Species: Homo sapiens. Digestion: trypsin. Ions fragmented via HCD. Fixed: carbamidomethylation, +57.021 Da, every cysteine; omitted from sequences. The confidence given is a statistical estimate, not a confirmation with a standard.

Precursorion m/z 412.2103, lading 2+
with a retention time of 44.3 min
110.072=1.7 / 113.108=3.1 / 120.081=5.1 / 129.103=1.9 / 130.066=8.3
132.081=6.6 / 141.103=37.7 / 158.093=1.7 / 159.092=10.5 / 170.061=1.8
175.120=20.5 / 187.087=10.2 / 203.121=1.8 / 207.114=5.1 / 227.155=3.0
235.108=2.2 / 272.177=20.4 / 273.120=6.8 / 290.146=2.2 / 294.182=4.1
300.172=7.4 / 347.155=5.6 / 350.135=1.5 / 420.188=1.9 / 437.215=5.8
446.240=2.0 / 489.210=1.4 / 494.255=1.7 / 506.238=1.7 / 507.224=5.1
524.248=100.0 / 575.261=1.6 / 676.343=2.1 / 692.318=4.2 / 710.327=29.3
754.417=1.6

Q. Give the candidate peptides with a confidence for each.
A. LWSFDR
Assignment confidence: confident, 99%

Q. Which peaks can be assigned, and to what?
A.
120.081 Imm-F
158.093 y1-NH3+
159.092 Imm-W
175.120 y1+
207.114 internal-SF-CO
235.108 internal-SF
272.177 a2+
273.120 y2-NH3+
290.146 y2+
300.172 b2+
347.155 y5-NH3++
350.135 internal-SFD
420.188 y3-NH3+
437.215 y3+
506.238 y4-H2O+
507.224 y4-NH3+
524.248 y4+
692.318 y5-H2O+
710.327 y5+

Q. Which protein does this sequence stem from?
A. TAF5-like RNA polymerase II p300/CBP-associated factor-associated factor 65 kDa subunit 5L (TAF5L, O75529), residues 410 to 415.

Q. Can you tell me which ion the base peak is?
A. m/z 524.248 is assigned as y4+, that is, the last 4 residues (SFDR), charge 1+.